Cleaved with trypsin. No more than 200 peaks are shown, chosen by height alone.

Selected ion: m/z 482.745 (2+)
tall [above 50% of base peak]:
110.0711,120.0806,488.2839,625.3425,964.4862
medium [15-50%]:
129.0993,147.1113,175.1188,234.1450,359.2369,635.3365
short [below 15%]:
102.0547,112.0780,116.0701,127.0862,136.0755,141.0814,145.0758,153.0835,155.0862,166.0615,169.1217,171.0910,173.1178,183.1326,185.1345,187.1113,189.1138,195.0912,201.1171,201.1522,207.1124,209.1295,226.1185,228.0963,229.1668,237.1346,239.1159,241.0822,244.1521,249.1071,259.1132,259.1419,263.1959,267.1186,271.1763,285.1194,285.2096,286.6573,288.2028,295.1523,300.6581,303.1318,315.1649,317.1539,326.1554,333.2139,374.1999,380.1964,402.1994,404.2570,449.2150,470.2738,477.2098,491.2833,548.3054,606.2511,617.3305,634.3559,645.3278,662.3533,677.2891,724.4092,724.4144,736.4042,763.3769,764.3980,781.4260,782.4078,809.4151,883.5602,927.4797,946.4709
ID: [Gln->pyro-Glu]-QEVHEAIR (firm, 99%)
Formula: C41H65N13O14
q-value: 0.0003
Residues whose order the peaks leave open: Q1-E2
Interpreted peaks: 102.0547 [immonium E] | 110.0711 [immonium H] | 175.1188 [y1] | 241.0822 [b2] | 271.1763 [y2-NH3] | 288.2028 [y2] | 359.2369 [y3] | 449.2150 [a4] | 470.2738 [y4-H2O] | 477.2098 [b4] | 488.2839 [y4] | 606.2511 [b5] | 625.3425 [y5] | 677.2891 [b6] | 724.4092 [y6] | 964.4862 [parent]